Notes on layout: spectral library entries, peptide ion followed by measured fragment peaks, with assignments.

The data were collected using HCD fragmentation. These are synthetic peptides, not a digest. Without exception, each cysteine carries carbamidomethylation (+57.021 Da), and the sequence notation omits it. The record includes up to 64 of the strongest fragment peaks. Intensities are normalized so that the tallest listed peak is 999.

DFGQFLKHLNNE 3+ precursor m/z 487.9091
102.055:26 "immonium E"
120.081:51 "immonium F"
130.049:26 "y1-H2O"
132.102:24
148.060:96 "y1"
186.087:17 "int. GQ"
217.097:11
218.080:11
227.102:13
235.108:503 "a2"
245.185:14
262.103:30 "y2"
263.103:130 "b2"
320.123:13 "b3"
376.147:14 "y3"
400.877:11
433.216:17
438.892:16
439.221:50
439.884:13
443.895:25
448.181:14 "b4"
449.566:38 "y11+++"
461.225:13
464.550:17
466.899:11
467.230:29
470.225:31
470.558:36
472.576:47
472.903:232
476.233:53
476.560:75
478.240:11 "b8-H2O++"
481.906:107 "p-H2O+++"
482.235:296 "p-NH3+++"
507.771:36 "y8++"
526.784:24
527.282:31
543.790:14 "b9++"
563.287:16 "y9-NH3++"
571.801:25 "y9++"
574.279:12
577.312:22
577.803:94
582.796:29
583.289:33
591.306:67 "y10-H2O++"
591.800:222 "b10-H2O++"
600.312:999 "y10++"
635.322:18
640.808:22
643.837:17
648.826:27 "b11-H2O++"
649.321:89 "b11-NH3++"
651.337:16
657.832:149 "b11++"
658.330:213 "b11++ M+1"
664.838:12 "y11-H2O++"
665.333:40 "y11-NH3++"
673.846:141 "y11++"
729.315:43
754.380:11 "y6"
842.399:33
ID confidence: confident, 99%

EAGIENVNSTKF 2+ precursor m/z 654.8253
120.081:65 "immonium F"
129.102:227
143.118:95
166.086:180 "y1"
173.093:112 "a2"
183.076:95 "b2-H2O"
201.087:173 "b2"
212.103:41
215.139:38 "int. IE-CO"
234.109:69
240.098:41 "b3-H2O"
243.133:52 "int. IE"
258.108:183 "b3"
294.181:226 "y2"
300.155:45 "int. GIE"
325.187:695
343.198:200 "a4"
353.182:454 "b4-H2O"
371.193:198 "b4"
395.229:117 "y3"
431.225:43 "int. NSTK"
482.255:186
500.237:92 "b5"
506.273:112
526.275:49 "y9++"
537.759:46
546.274:73 "y10-NH3++"
554.781:201 "y10++"
562.767:42
563.279:118 "b11-H2O++"
572.287:77 "b11++"
579.278:43 "y5-NH3"
590.306:79 "y11++"
593.280:41
596.304:473 "y5"
597.317:109
601.781:77
626.323:53
627.311:52
628.300:81
636.302:100
636.812:201
637.311:309
645.321:161
645.817:372 "p-H2O++"
649.308:38
695.345:406
713.345:79 "b7"
773.384:47
792.386:47 "y7-NH3"
802.411:40
809.414:554 "y7"
896.401:53
920.446:85 "y8-H2O"
921.434:137 "y8-NH3"
938.459:999 "y8"
979.449:63
997.457:41 "b10-H2O"
1015.474:59 "b10"
1051.541:53 "y9"
1056.489:39
1074.507:64
1075.495:44
1108.565:332 "y10"
ID confidence: confident, 99%

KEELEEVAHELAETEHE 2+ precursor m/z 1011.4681
147.413:58
147.427:67
285.119:429 "y2"
325.047:55
387.186:82 "b3"
414.161:110 "y3"
437.204:473
449.772:58
500.268:61 "b4"
515.210:325 "y4"
574.230:62
575.237:75
629.311:120 "b5"
644.249:138 "y5"
715.294:230 "y6"
716.286:91
754.363:62 "b13++"
758.353:112 "b6"
801.346:58
819.353:87
828.370:125 "y7"
829.129:57
857.425:307 "b7"
860.402:58 "b15-H2O++"
869.413:94 "b15++"
878.401:82
882.897:146 "y15++"
906.391:96
923.941:276
928.464:239 "b8"
929.449:84
937.940:683 "b16++"
946.941:171
947.418:349 "y16++"
957.414:150 "y8"
957.697:61
966.906:100
967.483:149
969.508:58
983.916:58
989.462:57
993.436:84
1002.463:999 "p-H2O++"
1065.514:128 "b9"
1081.454:58
1090.962:56
1094.477:323 "y9"
1113.605:58
1165.511:321 "y10"
1194.557:179 "b10"
1225.847:58
1264.578:163 "y11"
1307.639:141 "b11"
1358.376:59
1378.681:150 "b12"
1393.621:134 "y12"
1493.698:62
1507.725:173 "b13"
1522.658:121 "y13"
1537.781:57
1608.773:106 "b14"
1635.742:59 "y14"
1719.782:84 "b15-H2O"
1737.820:367 "b15"
ID confidence: confident, 99%

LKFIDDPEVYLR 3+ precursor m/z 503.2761
116.071:44
120.081:21 "immonium F"
129.102:156
136.076:40 "immonium Y"
175.119:40 "y1"
199.108:25 "int. PE-CO"
213.086:15 "int. DP"
226.137:66 "y3++"
227.103:104 "int. PE"
231.061:15 "int. DD"
233.165:50 "int. FI-CO"
242.186:145 "b2"
261.159:43 "int. FI"
275.671:179 "y4++"
288.203:125 "y2"
326.170:17 "int. PEV"
342.130:21 "int. DPE"
357.695:25 "b6-H2O++"
366.700:150 "b6++"
376.186:17 "int. FID"
379.713:213 "y6-H2O++"
388.718:836 "y6++"
401.229:27
415.226:149 "b7++"
417.249:41
446.231:65 "y7++"
451.266:999 "y3"
457.156:21 "int. DDPE"
465.750:170
470.741:21 "b8-H2O++"
479.748:214 "b8++"
491.208:69
491.604:18
497.273:114 "p-H2O+++"
515.285:60
529.282:64 "b9++"
550.334:903 "y4"
601.299:15
617.366:103 "b5"
619.306:44
624.819:23 "y10-H2O++"
629.307:15
633.824:57 "y10++"
647.303:19
661.367:79 "y5-H2O"
679.377:190 "y5"
686.386:21
688.865:25 "y11-H2O++"
689.334:27
697.868:58 "y11++"
714.382:101 "b6-H2O"
716.364:20
717.307:46
732.392:445 "b6"
758.417:24 "y6-H2O"
765.522:16
776.430:121 "y6"
816.400:19
829.446:35 "b7"
830.432:19
845.400:21
958.488:370 "b8"
1006.483:37 "y8"
1057.556:44 "b9"
ID confidence: confident, 99%